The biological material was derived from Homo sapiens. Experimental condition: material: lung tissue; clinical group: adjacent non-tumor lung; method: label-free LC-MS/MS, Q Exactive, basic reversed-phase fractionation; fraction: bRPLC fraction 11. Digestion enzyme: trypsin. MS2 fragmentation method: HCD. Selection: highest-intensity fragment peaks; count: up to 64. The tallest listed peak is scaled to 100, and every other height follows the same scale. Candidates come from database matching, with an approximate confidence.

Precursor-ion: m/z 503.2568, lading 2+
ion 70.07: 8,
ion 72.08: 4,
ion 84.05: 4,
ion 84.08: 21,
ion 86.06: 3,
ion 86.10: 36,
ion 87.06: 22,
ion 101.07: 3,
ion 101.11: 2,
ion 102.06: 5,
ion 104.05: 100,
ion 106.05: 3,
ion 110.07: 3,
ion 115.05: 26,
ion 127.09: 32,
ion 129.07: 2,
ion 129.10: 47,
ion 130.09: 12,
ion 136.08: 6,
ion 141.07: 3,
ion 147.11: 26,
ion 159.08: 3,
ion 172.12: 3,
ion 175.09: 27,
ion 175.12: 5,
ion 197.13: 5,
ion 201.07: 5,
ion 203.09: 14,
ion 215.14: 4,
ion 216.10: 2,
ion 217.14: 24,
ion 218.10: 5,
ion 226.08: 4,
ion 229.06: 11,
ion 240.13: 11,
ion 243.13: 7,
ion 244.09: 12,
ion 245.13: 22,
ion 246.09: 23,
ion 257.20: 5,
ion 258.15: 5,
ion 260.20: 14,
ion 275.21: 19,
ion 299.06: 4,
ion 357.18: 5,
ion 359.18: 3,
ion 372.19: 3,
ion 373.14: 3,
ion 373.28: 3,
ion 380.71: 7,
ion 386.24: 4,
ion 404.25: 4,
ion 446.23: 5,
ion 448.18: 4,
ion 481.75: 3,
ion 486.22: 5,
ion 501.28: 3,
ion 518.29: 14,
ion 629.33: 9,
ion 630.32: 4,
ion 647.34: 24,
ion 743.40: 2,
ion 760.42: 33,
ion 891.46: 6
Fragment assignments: 147.11 (y1), 275.21 (y2), 404.25 (y3), 518.29 (y4), 647.34 (y5), 760.42 (y6), 380.71 (y6(2+)), 891.46 (y7), 446.23 (y7(2+)), 115.05 (b1), 246.09 (b2), 359.18 (b3), 129.10 (y1-18), 130.09 (y1-17), 257.20 (y2-18), 386.24 (y3-18), 629.33 (y5-18), 743.40 (y6-17), 87.06 (a1), 218.10 (a2), 215.14 (internal LE-28), 216.10 (internal EN-28), 217.14 (internal ML-28), 226.08 (internal EN-18), 240.13 (internal EK-18), 243.13 (internal LE), 244.09 (internal EN), 245.13 (internal ML), 258.15 (internal EK), 357.18 (internal LEN), 372.19 (internal NEK), 373.14 (internal ENE), 486.22 (internal LENE), 84.05 (imm E-18), 84.08 (imm K-17), 86.10 (imm L/I), 101.11 (imm K), 102.06 (imm E), 104.05 (imm M)
Rank 1: [Carbamyl]-AMLENEKK (very high, 99%)
Mods: carbamylation on the N-terminus
Elemental formula: C41H72N12O15S
Share of listed intensity explained: 77%
Backbone bonds with an ion: 7 of 7
Species: Homo sapiens